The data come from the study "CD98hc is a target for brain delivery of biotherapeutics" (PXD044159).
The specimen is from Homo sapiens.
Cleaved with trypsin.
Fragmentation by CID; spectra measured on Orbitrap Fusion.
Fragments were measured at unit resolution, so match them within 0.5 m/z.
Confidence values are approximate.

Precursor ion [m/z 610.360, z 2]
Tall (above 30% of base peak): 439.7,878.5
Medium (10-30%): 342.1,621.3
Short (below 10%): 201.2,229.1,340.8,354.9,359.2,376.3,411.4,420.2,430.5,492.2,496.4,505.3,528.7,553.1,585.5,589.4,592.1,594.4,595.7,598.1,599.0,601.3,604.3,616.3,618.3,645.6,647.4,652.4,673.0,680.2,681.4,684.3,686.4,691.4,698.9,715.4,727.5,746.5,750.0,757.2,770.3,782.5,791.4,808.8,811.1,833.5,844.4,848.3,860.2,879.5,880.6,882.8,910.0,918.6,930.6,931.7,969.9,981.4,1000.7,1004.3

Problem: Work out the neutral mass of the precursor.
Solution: 1218.705 Da, where the mass equals 2 times (m/z − 1.00728).

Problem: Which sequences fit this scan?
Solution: DLIPYLEK[+229.1629]
P(correct): 0.99
Alternatives: none

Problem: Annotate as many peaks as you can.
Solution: 229.1 (b2); 342.1 (b3); 359.2 (y1-NH3); 376.3 (y1); 439.7 (y5²⁺); 505.3 (y2); 601.3 (precursor-H2O²⁺); 618.3 (y3); 715.4 (b6); 844.4 (b7); 878.5 (y5); 879.5 (y5 13C)

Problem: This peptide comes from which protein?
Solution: U5 small nuclear ribonucleoprotein 200 kDa helicase (SNRNP200, O75643), residues 1596 to 1603.

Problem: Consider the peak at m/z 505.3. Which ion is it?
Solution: The ion y2 accounts for m/z 505.3: the last 2 residues (EK), charge 1+.

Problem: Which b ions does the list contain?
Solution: b2, b3, b6 and b7.

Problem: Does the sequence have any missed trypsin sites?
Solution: There are none.